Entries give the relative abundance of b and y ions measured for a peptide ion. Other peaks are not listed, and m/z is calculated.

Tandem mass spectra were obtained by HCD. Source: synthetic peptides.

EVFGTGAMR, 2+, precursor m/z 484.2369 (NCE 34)
```text
175.12 / 461 (y1)
229.12 / 191 (b2)
268.14 / 22 (y5^2+)
306.16 / 40 (y2)
377.20 / 40 (y3)
434.22 / 372 (y4)
535.27 / 303 (y5)
592.29 / 861 (y6)
739.36 / 999 (y7)
838.42 / 32 (y8)
```

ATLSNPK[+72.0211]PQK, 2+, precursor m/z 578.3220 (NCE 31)
```text
147.11 / 396 (y1)
173.09 / 349 (b2)
275.17 / 38 (y2)
286.18 / 118 (b3)
335.20 / 78 (y5^2+)
372.22 / 999 (y3)
392.22 / 53 (y6^2+)
441.24 / 33 (b8^2+)
487.25 / 65 (b5)
492.28 / 74 (y8^2+)
572.34 / 83 (y4)
669.39 / 691 (y5)
783.44 / 193 (y6)
870.47 / 507 (y7)
983.55 / 203 (y8)
```

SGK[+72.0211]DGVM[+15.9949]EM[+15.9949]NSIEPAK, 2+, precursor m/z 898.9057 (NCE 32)
```text
147.11 / 171 (y1)
218.15 / 152 (y2)
315.20 / 999 (y3)
345.18 / 485 (b3)
444.25 / 217 (y4)
460.20 / 167 (b4)
517.23 / 104 (b5)
557.33 / 30 (y5)
591.26 / 27 (y10^2+)
616.29 / 121 (b6)
644.36 / 325 (y6)
758.40 / 44 (y7)
790.33 / 15 (b14^2+)
905.44 / 32 (y8)
1034.48 / 113 (y9)
1153.45 / 31 (b10)
1181.52 / 196 (y10)
1280.59 / 16 (y11)
1337.61 / 5 (y12)
1452.63 / 28 (y13)
1579.66 / 9 (b14)
```

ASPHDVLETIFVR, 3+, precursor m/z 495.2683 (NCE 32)
```text
159.08 / 155 (b2)
175.12 / 273 (y1)
211.13 / 84 (y3^2+)
254.61 / 35 (b5^2+)
267.67 / 41 (y4^2+)
274.19 / 151 (y2)
304.15 / 25 (b6^2+)
360.69 / 13 (b7^2+)
382.72 / 5 (y6^2+)
393.19 / 36 (b4)
421.26 / 999 (y3)
425.21 / 19 (b8^2+)
439.26 / 4 (y7^2+)
475.73 / 22 (b9^2+)
508.22 / 93 (b5)
532.27 / 10 (b10^2+)
534.34 / 312 (y4)
607.28 / 235 (b6)
614.84 / 58 (y10^2+)
635.39 / 427 (y5)
663.36 / 65 (y11^2+)
706.88 / 6 (y12^2+)
720.37 / 117 (b7)
764.43 / 199 (y6)
849.41 / 102 (b8)
877.51 / 15 (y7)
950.46 / 64 (b9)
976.58 / 11 (y8)
1091.61 / 42 (y9)
```

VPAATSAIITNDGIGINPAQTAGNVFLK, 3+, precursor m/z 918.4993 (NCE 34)
```text
147.11 / 214 (y1)
197.13 / 119 (b2)
260.20 / 110 (y2)
268.17 / 65 (b3)
339.20 / 77 (b4)
407.27 / 217 (y3)
440.25 / 96 (b5)
506.33 / 84 (y4)
573.32 / 179 (y11^2+)
598.32 / 225 (b7)
620.38 / 33 (y5)
630.34 / 27 (y12^2+)
677.40 / 260 (y6)
711.40 / 527 (b8)
748.44 / 244 (y7)
824.49 / 371 (b9)
849.48 / 335 (y8)
925.54 / 60 (b10)
977.54 / 243 (y9)
1048.58 / 172 (y10)
1145.63 / 999 (y11)
1154.61 / 64 (b12)
1211.63 / 351 (b13)
1259.67 / 375 (y12)
1324.71 / 51 (b14)
1372.76 / 34 (y13)
1381.73 / 85 (b15)
1429.78 / 139 (y14)
```

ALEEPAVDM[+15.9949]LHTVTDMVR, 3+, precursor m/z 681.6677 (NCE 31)
```text
175.12 / 315 (y1)
185.13 / 925 (b2)
274.19 / 11 (y2)
314.17 / 296 (b3)
405.23 / 274 (y3)
411.21 / 24 (y7^2+)
443.21 / 61 (b4)
520.25 / 39 (y4)
536.28 / 77 (y9^2+)
540.27 / 12 (b5)
609.80 / 76 (y10^2+)
611.30 / 35 (b6)
611.79 / 5 (b11^2+)
621.30 / 179 (y5)
667.32 / 250 (y11^2+)
710.37 / 9 (b7)
716.85 / 107 (y12^2+)
720.37 / 221 (y6)
752.37 / 182 (y13^2+)
800.89 / 999 (y14^2+)
821.42 / 154 (y7)
825.40 / 69 (b8)
929.94 / 114 (y16^2+)
958.48 / 228 (y8)
986.48 / 43 (y17^2+)
1071.56 / 112 (y9)
1218.60 / 10 (y10)
1333.62 / 71 (y11)
1600.78 / 23 (y14)
```

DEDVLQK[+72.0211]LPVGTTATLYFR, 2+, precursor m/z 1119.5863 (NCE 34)
```text
175.12 / 88 (y1)
245.08 / 92 (b2)
322.19 / 45 (y2)
360.10 / 347 (b3)
459.17 / 141 (b4)
485.25 / 33 (y3)
572.26 / 67 (b5)
598.33 / 18 (y4)
700.31 / 36 (b6)
770.42 / 15 (y6)
871.47 / 26 (y7)
900.43 / 72 (b7)
972.51 / 28 (y8)
1029.54 / 130 (y9)
1209.64 / 30 (b10)
1225.66 / 999 (y11)
1338.74 / 234 (y12)
1538.86 / 129 (y13)
1666.92 / 58 (y14)
```

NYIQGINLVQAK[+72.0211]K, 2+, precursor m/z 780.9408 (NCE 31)
```text
147.11 / 254 (y1)
278.11 / 999 (b2)
347.23 / 208 (y2)
391.20 / 642 (b3)
418.27 / 200 (y3)
519.26 / 51 (b4)
546.32 / 238 (y4)
576.28 / 81 (b5)
585.85 / 25 (y10^2+)
642.39 / 3 (y11^2+)
645.39 / 168 (y5)
689.36 / 30 (b6)
758.48 / 111 (y6)
803.40 / 6 (b7)
872.52 / 261 (y7)
916.49 / 28 (b8)
985.60 / 88 (y8)
1015.56 / 14 (b9)
1042.63 / 426 (y9)
1143.62 / 2 (b10)
1170.68 / 192 (y10)
1283.77 / 105 (y11)
1414.77 / 1 (b12)
```

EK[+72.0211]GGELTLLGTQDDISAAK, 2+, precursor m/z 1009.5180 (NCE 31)
```text
147.11 / 118 (y1)
218.15 / 86 (y2)
289.19 / 116 (y3)
330.17 / 299 (b2)
376.22 / 262 (y4)
387.19 / 82 (b3)
444.21 / 159 (b4)
489.30 / 101 (y5)
503.25 / 4 (y10^2+)
573.25 / 158 (b5)
586.31 / 21 (b11^2+)
604.33 / 162 (y6)
686.34 / 86 (b6)
719.36 / 79 (y7)
723.40 / 3 (y14^2+)
787.38 / 135 (b7)
844.94 / 11 (y17^2+)
847.42 / 112 (y8)
900.47 / 104 (b8)
900.95 / 11 (b17^2+)
948.46 / 171 (y9)
1005.48 / 999 (y10)
1013.55 / 70 (b9)
1070.57 / 23 (b10)
1118.57 / 556 (y11)
1171.62 / 25 (b11)
1231.65 / 289 (y12)
1332.70 / 350 (y13)
1445.78 / 165 (y14)
1574.83 / 3 (y15)
1631.85 / 18 (y16)
1688.87 / 94 (y17)
```

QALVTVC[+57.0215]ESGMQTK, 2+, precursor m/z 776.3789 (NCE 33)
```text
147.11 / 999 (y1)
200.10 / 266 (b2)
248.16 / 126 (y2)
313.19 / 460 (b3)
412.26 / 96 (b4)
507.26 / 72 (y4)
564.28 / 116 (y5)
651.31 / 126 (y6)
780.36 / 106 (y7)
940.39 / 331 (y8)
1039.45 / 199 (y9)
1140.50 / 525 (y10)
1239.57 / 233 (y11)
1352.65 / 754 (y12)
```

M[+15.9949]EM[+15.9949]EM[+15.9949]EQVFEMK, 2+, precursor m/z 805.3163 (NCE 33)
```text
147.11 / 539 (y1)
277.09 / 570 (b2)
278.15 / 986 (y2)
407.20 / 429 (y3)
424.12 / 324 (b3)
553.16 / 206 (b4)
554.26 / 999 (y4)
653.33 / 418 (y5)
700.20 / 77 (b5)
781.39 / 249 (y6)
910.43 / 360 (y7)
957.30 / 96 (b7)
1056.37 / 84 (b8)
1057.47 / 255 (y8)
1186.51 / 229 (y9)
1333.55 / 107 (y10)
```

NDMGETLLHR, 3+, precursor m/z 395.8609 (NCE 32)
```text
156.59 / 91 (y2^2+)
175.12 / 999 (y1)
213.13 / 140 (y3^2+)
230.08 / 396 (b2)
269.68 / 117 (y4^2+)
312.18 / 925 (y2)
320.20 / 289 (y5^2+)
361.12 / 188 (b3)
384.72 / 70 (y6^2+)
413.23 / 701 (y7^2+)
418.14 / 5 (b4)
425.26 / 936 (y3)
478.75 / 271 (y8^2+)
536.27 / 134 (y9^2+)
538.35 / 342 (y4)
547.18 / 7 (b5)
639.39 / 596 (y5)
648.23 / 17 (b6)
768.44 / 78 (y6)
825.46 / 393 (y7)
```

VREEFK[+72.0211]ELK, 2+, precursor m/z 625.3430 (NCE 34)
```text
147.11 / 513 (y1)
256.18 / 54 (b2)
260.20 / 371 (y2)
389.24 / 77 (y3)
431.23 / 89 (b6^2+)
495.75 / 39 (b7^2+)
514.26 / 110 (b4)
589.36 / 32 (y4)
661.33 / 143 (b5)
861.45 / 264 (b6)
990.49 / 999 (b7)
994.51 / 95 (y7)
1103.57 / 288 (b8)
```

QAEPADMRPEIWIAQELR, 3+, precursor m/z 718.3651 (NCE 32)
```text
175.12 / 140 (y1)
200.10 / 236 (b2)
288.20 / 175 (y2)
308.67 / 4 (y5^2+)
329.15 / 173 (b3)
365.22 / 20 (y6^2+)
417.25 / 24 (y3)
426.20 / 5 (b4)
497.24 / 11 (b5)
545.30 / 81 (y4)
616.34 / 316 (y5)
705.90 / 35 (y11^2+)
729.43 / 167 (y6)
769.38 / 15 (b13^2+)
771.42 / 662 (y12^2+)
828.93 / 170 (y13^2+)
864.45 / 90 (y14^2+)
899.40 / 6 (b8)
912.97 / 999 (y15^2+)
915.50 / 74 (y7)
977.50 / 248 (y16^2+)
1013.01 / 83 (y17^2+)
1028.59 / 23 (y8)
1157.63 / 2 (y9)
1254.68 / 35 (y10)
1537.75 / 11 (b13)
```